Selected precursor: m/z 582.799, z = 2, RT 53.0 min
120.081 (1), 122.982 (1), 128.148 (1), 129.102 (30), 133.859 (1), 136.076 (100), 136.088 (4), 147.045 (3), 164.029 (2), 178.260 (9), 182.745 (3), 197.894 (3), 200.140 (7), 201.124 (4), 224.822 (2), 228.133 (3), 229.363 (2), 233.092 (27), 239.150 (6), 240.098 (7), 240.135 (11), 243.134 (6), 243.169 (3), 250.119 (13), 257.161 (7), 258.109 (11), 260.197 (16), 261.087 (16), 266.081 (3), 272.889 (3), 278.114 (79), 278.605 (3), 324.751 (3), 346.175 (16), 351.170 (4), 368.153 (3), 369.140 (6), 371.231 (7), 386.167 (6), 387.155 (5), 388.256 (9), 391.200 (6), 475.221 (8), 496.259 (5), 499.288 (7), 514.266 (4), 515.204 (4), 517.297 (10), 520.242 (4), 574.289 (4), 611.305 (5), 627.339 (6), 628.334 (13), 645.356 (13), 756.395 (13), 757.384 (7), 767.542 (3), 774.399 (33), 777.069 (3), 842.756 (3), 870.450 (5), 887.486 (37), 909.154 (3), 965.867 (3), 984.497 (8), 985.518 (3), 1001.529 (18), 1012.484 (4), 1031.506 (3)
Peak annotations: 260.197 = y2 +KL, 388.256 = y3 +Q, 517.297 = y4 +E, 645.356 = y5 +Q, 774.399 = y6 +E, 887.486 = y7 +I, 1001.529 = y8 +N, 278.114 = b2 +YN, 391.200 = b3 +I, 520.242 = b4 +E, 243.169 = y2-17, 371.231 = y3-17, 499.288 = y4-18, 627.339 = y5-18, 628.334 = y5-17, 756.395 = y6-18, 757.384 = y6-17, 870.450 = y7-17, 984.497 = y8-17, 261.087 = b2-17, 250.119 = a2, 574.289 = precursor-17(2+), 200.140 = NI-28 internal, 228.133 = NI internal, 240.098 = EQ-18 internal, 243.134 = IE internal, 257.161 = QK internal, 258.109 = EQ internal, 386.167 = QEQ internal, 514.266 = QEQK internal, 136.076 = imm(Y)
Possible peptides:
1. YNIEQEQKL (almost certain)
Elemental formula: C51H81N13O18 | Bond coverage: 7 of 8 | Neutral mass: 1163.583 Da | Residues the ladder does not order: K8-L9

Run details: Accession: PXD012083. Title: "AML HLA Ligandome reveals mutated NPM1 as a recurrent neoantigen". Source species: Homo sapiens. Conditions of this sample: clinical group: acute myeloid leukemia; extract: HLA-bound peptides (immunoprecipitation). No protease was added before measurement. Fragmentation type: HCD.